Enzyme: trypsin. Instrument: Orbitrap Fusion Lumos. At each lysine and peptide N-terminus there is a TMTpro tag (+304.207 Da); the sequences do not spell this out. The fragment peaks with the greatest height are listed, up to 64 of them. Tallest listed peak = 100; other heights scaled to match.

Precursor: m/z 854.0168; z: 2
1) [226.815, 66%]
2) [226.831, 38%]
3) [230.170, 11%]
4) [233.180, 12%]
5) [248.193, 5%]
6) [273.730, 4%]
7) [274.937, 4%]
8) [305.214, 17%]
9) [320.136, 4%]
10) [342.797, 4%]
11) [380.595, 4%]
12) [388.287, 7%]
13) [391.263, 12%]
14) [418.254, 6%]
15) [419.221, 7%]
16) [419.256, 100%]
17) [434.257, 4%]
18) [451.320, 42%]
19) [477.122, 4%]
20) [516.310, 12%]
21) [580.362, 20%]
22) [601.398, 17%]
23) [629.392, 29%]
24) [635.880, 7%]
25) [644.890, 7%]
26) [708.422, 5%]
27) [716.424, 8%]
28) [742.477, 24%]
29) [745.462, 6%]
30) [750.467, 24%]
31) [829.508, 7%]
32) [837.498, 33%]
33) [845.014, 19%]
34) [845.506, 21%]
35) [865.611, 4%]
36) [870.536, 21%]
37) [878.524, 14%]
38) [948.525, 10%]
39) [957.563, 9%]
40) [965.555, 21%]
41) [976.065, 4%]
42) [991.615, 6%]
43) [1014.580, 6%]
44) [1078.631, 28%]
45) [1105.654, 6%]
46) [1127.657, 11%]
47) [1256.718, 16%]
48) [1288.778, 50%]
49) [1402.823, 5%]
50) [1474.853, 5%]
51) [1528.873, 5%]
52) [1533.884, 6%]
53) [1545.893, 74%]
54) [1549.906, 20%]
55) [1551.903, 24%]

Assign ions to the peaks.
451.320 is y1 | 580.362 is y2 | 750.467 is y4 | 837.498 is y5 | 965.555 is y6 | 1078.631 is y7 | 1288.778 is y9 | 644.890 is y9++ | 419.256 is b1 | 516.310 is b2 | 629.392 is b3 | 742.477 is b4 | 870.536 is b5 | 957.563 is b6 | 1014.580 is b7 | 1256.718 is b9 | 948.525 is y6-NH3 | 635.880 is y9-H2O++ | 391.263 is a1 | 601.398 is a3 | 845.014 is parent-H2O++ | 845.506 is parent-NH3++ | 305.214 is tag ion

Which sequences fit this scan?
  NPILQSGLEK (confidence 99%)

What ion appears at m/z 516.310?
The ion b2 accounts for m/z 516.310: the first 2 residues (NP), charge 1+.

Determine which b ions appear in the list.
b1, b2, b3, b4, b5, b6, b7 and b9.

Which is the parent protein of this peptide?
RDD domain-containing protein (Bd1242, Q6MNK7), residues 354 to 363.